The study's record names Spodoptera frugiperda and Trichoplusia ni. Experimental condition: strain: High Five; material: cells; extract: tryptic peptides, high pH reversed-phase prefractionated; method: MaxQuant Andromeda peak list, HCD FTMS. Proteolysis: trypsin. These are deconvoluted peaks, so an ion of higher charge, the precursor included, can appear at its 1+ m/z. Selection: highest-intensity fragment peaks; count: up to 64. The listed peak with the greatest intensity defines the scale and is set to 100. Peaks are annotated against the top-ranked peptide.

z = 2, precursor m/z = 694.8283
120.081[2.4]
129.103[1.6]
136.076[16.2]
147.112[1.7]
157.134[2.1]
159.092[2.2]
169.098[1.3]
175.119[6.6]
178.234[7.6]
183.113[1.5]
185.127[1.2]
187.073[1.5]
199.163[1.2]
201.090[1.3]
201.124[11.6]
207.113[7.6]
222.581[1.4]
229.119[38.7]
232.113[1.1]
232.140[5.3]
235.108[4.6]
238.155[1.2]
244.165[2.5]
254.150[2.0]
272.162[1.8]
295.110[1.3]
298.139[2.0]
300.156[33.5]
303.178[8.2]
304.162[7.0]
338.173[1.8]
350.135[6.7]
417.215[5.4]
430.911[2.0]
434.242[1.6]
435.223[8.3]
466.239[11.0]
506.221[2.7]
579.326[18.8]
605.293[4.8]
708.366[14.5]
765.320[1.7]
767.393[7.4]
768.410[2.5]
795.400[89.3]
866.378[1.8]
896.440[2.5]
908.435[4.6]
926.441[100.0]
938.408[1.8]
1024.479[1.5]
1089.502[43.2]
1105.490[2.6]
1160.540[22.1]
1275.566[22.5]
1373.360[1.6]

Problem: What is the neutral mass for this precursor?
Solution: In daltons, 1387.642, from (m/z − 1.00728) × 2.

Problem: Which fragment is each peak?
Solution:
136.076 → imm Y
175.119 → y1
187.073 → int DA
201.124 → a2
207.113 → int AY-28
229.119 → b2
232.140 → y2
235.108 → int AY
272.162 → a3
300.156 → b3
303.178 → y3
350.135 → int DAY
466.239 → y4
579.326 → y5
708.366 → y6
908.435 → y8-18
926.441 → y8
1089.502 → y9
1160.540 → y10
1275.566 → y11

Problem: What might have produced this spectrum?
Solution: LDAYM[Oxidation]AELYAGR
Confidence: very high

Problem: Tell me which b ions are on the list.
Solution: b2 and b3.